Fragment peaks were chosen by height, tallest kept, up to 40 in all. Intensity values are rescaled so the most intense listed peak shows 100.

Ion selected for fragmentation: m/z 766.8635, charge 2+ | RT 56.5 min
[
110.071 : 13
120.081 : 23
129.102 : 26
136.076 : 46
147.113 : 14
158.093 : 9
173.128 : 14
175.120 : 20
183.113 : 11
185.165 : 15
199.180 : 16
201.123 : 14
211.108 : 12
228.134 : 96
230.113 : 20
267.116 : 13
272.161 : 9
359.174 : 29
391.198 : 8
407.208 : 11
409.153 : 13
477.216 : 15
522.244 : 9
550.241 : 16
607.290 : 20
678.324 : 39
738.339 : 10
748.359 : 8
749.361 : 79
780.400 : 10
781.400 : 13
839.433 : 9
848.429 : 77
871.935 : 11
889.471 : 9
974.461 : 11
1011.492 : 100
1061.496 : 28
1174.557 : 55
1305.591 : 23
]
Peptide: LNMYYVAAAETMR, probability 0.99
Modifications: none; Elemental formula: C67H105N17O20S2; Error: -2.5 ppm; Share of listed intensity explained: 65%; Backbone bonds with an ion: 9 of 12; Precursor neutral mass: 1531.712 Da
Peak assignments: 136.076 (Y immonium), 158.093 (y(1)-17), 175.120 (y(1)), 211.108 (b(2)-17), 228.134 (b(2)), 359.174 (b(3)), 407.208 (y(3)), 409.153 (int NMY), 607.290 (y(5)), 678.324 (y(6)), 749.361 (y(7)), 848.429 (y(8)), 1011.492 (y(9)), 1174.557 (y(10)), 1305.591 (y(11))

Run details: The sample is from Maribacter sp. MAR_2009_72. The proteins had been digested by trypsin. Instrument: Q Exactive HF, HCD.